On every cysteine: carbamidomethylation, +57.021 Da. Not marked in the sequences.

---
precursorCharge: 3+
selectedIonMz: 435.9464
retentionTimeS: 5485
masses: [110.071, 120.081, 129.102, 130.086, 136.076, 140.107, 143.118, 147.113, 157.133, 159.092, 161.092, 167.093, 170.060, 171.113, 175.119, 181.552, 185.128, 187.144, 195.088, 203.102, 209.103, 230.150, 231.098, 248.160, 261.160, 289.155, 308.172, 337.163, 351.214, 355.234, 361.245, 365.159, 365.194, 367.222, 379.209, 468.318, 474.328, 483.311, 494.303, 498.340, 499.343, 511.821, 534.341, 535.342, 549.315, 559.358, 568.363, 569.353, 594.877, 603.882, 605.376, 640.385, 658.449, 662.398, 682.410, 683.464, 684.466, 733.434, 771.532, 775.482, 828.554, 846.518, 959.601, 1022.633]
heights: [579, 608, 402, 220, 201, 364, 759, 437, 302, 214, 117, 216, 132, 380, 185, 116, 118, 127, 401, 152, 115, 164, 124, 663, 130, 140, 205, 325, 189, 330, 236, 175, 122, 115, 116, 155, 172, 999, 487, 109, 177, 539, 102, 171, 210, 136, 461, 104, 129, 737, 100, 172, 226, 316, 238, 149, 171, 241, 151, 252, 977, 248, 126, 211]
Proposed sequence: VALGHGLK[Propionyl]LLTK
Estimated probability: 90%
Modifications: propionylation on K8
Theoretical neutral mass: 1304.8180 Da
Source protein: FACT complex subunit SSRP1 (SSRP1, Q08945)
Species: Homo sapiens
Precursor neutral mass: 1304.817 Da
Residues whose order the peaks leave open: none
Peaks accounted for: y1 (147.11), y2 (248.16), y3 (361.25), y4 (474.33), y5 (658.45), y6 (771.53), y7 (828.55), y8^2 (483.31), y9 (1022.63), y9^2 (511.82), y10^2 (568.36), y11^2 (603.88), b2 (171.11), y1-H2O (129.10), y1-NH3 (130.09), y2-H2O (230.15), y10-H2O^2 (559.36), y11-H2O^2 (594.88), a2 (143.12), int. AL-CO (157.13), int. GH-CO (167.09), int. AL (185.13), int. GH (195.09), int. LGH (308.17), int. GLK[Propionyl] (355.23), int. LGHG (365.19), int. ALGH (379.21), int. GLK[Propionyl]L (468.32), H immonium (110.07)

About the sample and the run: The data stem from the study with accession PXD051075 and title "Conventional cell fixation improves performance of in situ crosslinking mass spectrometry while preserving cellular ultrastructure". Species listed for the study: Escherichia coli and Homo sapiens. Conditions of this sample: strain: A549; material: cells; treatment: 4% formaldehyde fixation; dose: 1 mM labeling reagent; time: 30 min labeling; medium: Ham's F-12K with 10% FBS. enzyme=trypsin. These are HCD spectra acquired on Orbitrap Eclipse.